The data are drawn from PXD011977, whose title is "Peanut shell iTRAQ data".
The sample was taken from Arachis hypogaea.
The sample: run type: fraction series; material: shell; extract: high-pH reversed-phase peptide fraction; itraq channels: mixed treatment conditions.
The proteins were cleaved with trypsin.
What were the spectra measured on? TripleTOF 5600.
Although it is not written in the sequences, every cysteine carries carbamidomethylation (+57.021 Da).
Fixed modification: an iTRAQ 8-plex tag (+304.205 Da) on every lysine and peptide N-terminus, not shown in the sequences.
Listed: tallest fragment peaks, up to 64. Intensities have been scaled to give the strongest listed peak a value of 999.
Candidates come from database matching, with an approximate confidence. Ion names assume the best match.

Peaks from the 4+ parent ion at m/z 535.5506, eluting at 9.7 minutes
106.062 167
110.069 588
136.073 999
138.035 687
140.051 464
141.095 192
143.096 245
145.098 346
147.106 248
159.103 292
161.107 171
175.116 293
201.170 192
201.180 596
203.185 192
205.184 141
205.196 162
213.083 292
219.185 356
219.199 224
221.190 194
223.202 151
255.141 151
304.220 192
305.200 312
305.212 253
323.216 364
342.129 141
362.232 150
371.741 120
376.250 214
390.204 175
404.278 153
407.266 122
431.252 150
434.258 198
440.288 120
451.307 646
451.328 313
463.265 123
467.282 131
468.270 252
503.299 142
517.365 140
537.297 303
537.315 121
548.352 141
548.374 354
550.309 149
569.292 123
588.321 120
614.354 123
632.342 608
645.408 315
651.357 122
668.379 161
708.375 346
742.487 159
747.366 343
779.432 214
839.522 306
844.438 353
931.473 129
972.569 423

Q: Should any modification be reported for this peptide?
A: Nope.

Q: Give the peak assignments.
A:
* 136.073 = Y immonium
* 305.212 = tag ion
* 323.216 = y3++
* 371.741 = y4++
* 376.250 = b1+
* 537.315 = y7++
* 548.374 = y2+
* 550.309 = b3+
* 651.357 = b4+
* 708.375 = b5+
* 742.487 = y4+
* 779.432 = b6+
* 839.522 = y5+

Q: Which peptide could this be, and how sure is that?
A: ASSTGATVSYAPPPPK
Assignment confidence: confident

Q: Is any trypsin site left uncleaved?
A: No missed sites.

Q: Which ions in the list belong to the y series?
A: y2, y3, y4, y5 and y7.

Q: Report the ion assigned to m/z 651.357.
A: The identity of the m/z 651.357 peak is b4+: the first 4 residues (ASST), charge 1+.

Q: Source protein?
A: C2 domain-containing protein (Ahy_A04g020773, A0A445DIH3), residues 151 to 166.